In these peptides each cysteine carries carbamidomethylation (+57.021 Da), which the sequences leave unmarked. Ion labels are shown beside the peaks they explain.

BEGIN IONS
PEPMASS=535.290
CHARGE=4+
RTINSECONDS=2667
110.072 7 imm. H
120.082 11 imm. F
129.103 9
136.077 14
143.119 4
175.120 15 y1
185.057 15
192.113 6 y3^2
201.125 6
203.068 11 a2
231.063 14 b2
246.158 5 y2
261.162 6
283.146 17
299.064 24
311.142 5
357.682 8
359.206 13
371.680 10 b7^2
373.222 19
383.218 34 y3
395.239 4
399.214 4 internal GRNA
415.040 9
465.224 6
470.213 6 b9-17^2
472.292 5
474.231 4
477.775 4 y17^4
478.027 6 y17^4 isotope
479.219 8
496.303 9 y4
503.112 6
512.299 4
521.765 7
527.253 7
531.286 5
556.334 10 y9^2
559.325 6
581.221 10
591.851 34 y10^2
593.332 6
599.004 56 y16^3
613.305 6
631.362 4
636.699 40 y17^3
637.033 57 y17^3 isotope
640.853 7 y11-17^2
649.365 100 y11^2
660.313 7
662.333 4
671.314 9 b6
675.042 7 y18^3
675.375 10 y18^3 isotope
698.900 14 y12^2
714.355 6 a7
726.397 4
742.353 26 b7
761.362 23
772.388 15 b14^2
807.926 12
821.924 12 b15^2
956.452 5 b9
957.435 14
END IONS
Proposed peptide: DDIGRNAVDAFRVNVIHAR
Probability: 99%
Chemical formula: C91H148N32O28
Theoretical neutral mass: 2137.1141 Da
Bond coverage: 13 of 18
From protein: AP-2 complex subunit mu (AP2M1, Q96CW1)
Taxon: Homo sapiens
Residues whose order the peaks leave open: G4-N6, F11-N14

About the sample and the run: This one is from Homo sapiens. Digestion: trypsin. Ions fragmented via HCD.